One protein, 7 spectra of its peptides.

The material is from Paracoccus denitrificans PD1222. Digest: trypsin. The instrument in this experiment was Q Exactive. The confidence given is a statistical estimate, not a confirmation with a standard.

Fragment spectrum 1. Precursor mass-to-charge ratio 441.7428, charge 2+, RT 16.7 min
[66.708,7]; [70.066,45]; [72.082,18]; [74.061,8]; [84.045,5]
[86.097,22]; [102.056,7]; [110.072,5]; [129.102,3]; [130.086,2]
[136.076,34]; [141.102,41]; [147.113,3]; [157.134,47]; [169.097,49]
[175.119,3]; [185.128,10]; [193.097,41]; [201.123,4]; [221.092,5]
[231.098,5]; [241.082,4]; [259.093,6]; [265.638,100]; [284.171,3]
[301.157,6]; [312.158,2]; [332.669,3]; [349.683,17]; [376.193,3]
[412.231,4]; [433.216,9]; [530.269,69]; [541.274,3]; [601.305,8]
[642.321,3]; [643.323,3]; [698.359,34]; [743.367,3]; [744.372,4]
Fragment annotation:
70.07,immonium P
86.10,immonium L/I
141.10,internal-PA-28
157.13,a2
169.10,internal-PA
175.12,y1
185.13,b2
265.64,y6(2+)
301.16,y7(2+)
349.68,y8(2+)
376.19,y4
433.22,y5
530.27,y6
601.31,y7
698.36,y8
Best candidate: AIPAPGGGSR
Match probability: 99%
Probably co-isolated: GYEEVTTEAGHK (3+, m/z 440.87): y1 147.11, b2 221.09, y2 284.17, y4 412.23, y5 541.27, y6 642.32, y7 743.37

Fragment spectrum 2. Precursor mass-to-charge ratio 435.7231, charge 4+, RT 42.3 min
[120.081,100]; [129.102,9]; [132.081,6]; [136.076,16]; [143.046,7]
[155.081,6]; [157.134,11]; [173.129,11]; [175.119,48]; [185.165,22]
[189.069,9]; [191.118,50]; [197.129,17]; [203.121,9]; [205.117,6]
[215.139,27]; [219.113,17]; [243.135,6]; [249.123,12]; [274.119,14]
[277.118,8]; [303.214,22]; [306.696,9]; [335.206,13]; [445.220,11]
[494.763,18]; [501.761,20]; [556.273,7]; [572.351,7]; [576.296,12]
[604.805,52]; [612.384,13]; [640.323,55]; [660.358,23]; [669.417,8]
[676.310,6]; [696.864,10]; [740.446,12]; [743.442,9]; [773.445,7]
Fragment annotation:
120.08,immonium F
136.08,immonium Y
175.12,y1
191.12,a2
215.14,internal-EL-28
219.11,b2
243.14,internal-EL
249.12,internal-FE-28
277.12,internal-FE
303.21,y2
494.76,y8(2+)
576.30,y9(2+)
604.81,y10(2+)
640.32,y11(2+)
696.86,y12(2+)
Best candidate: AFELAGYGRDEVEKR
Match probability: 99%

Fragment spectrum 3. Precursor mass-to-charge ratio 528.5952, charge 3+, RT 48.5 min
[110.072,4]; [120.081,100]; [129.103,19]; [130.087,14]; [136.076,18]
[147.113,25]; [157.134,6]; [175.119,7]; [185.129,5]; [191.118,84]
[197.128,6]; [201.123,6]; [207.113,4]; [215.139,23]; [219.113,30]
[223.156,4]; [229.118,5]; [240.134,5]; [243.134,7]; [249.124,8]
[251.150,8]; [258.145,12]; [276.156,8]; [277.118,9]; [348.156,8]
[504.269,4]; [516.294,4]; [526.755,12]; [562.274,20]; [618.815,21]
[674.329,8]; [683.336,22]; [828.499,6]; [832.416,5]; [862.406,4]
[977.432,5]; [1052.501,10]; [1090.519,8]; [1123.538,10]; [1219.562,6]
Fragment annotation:
120.08,immonium F
129.10,y1-18
130.09,y1-17
136.08,immonium Y
147.11,y1
157.13,internal-LA-28
185.13,internal-LA
191.12,a2
201.12,internal-EV-28
215.14,internal-EL-28
219.11,b2
229.12,internal-EV
243.13,internal-EL
249.12,internal-FE-28
258.15,y2-18
276.16,y2
277.12,internal-FE
348.16,b3
504.27,y4
526.76,y9(2+)
562.27,y10(2+)
618.82,y11(2+)
674.33,y12-18(2+)
683.34,y12(2+)
832.42,y7
1052.50,y9
1123.54,y10
Best candidate: AFELAGYGRDEVEK
Match probability: 99%

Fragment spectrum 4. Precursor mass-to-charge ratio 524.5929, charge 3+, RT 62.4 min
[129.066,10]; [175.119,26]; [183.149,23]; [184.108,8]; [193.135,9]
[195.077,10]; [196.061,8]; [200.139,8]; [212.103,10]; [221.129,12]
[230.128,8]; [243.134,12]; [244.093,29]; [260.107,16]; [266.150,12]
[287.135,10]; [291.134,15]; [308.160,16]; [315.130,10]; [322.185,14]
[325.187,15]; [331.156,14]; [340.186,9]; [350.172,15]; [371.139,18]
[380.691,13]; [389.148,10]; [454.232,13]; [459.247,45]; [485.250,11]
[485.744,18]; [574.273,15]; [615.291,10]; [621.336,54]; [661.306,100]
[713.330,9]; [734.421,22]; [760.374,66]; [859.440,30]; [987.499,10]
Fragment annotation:
175.12,y1
184.11,a2
195.08,b2-17
212.10,b2
230.13,y3(2+)
243.13,internal-IE
260.11,internal-MQ
308.16,b3-17
322.19,y2
325.19,b3
331.16,y5(2+)
340.19,internal-PIE
371.14,internal-EMQ-18
380.69,y6(2+)
389.15,internal-EMQ
454.23,b4
459.25,y3
485.25,y8-18(2+)
485.74,y8-17(2+)
574.27,y4
615.29,y10-18(2+)
661.31,y5
713.33,b6
760.37,y6
859.44,y7
987.50,y8
Best candidate: NPIEMQVVSDHFR
Match probability: 99%

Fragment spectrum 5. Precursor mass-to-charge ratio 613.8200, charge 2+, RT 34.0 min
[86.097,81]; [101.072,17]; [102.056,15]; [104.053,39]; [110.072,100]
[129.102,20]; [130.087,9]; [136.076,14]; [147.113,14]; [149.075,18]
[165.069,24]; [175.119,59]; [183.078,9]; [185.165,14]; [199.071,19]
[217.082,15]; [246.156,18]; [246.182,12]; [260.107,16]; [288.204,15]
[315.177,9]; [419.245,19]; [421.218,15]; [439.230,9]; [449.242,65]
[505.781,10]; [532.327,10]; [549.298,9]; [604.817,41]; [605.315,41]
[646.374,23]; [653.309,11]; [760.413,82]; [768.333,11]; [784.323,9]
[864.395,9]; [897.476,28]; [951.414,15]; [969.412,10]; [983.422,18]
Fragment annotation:
86.10,immonium L/I
102.06,a1
104.05,immonium M
110.07,immonium H
175.12,y1
199.07,b2-18
217.08,b2
288.20,y2
315.18,y5-17(2+)
419.25,y3
449.24,y7(2+)
505.78,y8(2+)
532.33,y4
549.30,y9(2+)
604.82,parent-18(2+)
605.32,parent-17(2+)
646.37,y5
760.41,y6
897.48,y7
Best candidate: ESLHNNIMLR
Match probability: 99%

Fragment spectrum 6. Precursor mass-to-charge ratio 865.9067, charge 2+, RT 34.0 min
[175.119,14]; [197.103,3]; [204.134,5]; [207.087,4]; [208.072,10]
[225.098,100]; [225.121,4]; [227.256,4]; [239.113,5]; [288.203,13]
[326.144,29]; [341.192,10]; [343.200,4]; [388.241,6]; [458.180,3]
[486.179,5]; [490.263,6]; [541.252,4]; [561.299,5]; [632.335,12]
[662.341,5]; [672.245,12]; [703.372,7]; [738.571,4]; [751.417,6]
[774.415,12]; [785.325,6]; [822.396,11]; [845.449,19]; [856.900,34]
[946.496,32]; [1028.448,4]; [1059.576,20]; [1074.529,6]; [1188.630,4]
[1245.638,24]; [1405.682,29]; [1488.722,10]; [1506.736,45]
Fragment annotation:
175.12,y1
197.10,a2
207.09,b2-18
225.10,b2
239.11,internal-HT
288.20,y2
326.14,b3
458.18,a4
486.18,b4
561.30,y5
632.34,y6
672.25,b6
703.37,y7
774.42,y8
785.33,b7
822.40,y16(2+)
845.45,y9
856.90,parent-18(2+)
946.50,y10
1028.45,b10
1059.58,y11
1188.63,y12
1245.64,y13
1405.68,y14
1488.72,y15-18
1506.74,y15
Best candidate: SHTC[Carbamidomethyl]GELTAAAAGSEIR
Match probability: 99%

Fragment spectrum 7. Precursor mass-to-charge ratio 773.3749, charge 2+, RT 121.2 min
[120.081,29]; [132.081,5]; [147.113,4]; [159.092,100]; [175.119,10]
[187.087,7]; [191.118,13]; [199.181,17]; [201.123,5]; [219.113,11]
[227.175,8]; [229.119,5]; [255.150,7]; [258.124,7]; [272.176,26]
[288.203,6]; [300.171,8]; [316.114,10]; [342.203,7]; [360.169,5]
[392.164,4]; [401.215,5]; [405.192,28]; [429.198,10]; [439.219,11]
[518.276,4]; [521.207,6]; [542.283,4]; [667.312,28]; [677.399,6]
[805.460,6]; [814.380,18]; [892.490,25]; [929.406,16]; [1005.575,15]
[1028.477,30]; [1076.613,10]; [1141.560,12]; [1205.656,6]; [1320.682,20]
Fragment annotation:
120.08,immonium F
147.11,y1
159.09,immonium W
191.12,a2
219.11,b2
258.12,internal-AW
272.18,internal-WI-28
300.17,internal-WI
392.16,internal-PMY
405.19,b3
439.22,y3
518.28,b4
521.21,internal-PMYE
667.31,y5
814.38,y6
929.41,y7
1028.48,y8
1141.56,y9
Best candidate: FAWIVDFPMYEK
Match probability: 99%
Probably co-isolated: ILDEALSQFLELR (2+, m/z 773.93): y1 175.12, b2 227.18, y2 288.20, b3 342.20, b5 542.28, y5 677.40, y6 805.46, y7 892.49, y8 1005.58, y9 1076.61, y10 1205.66, y11 1320.68

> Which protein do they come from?
Aspartate--tRNA(Asp/Asn) ligase (aspS, A1B431).

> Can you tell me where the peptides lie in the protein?
SHTCGELTAAAAGSEIR (6-22), ESLHNNIMLR (136-145), NPIEMQVVSDHFR (295-307), AIPAPGGGSR (327-336), FAWIVDFPMYEK (432-443), AFELAGYGRDEVEK (503-516), AFELAGYGRDEVEKR (503-517).

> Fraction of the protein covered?
covered=77; length=591 residues; coverage=13%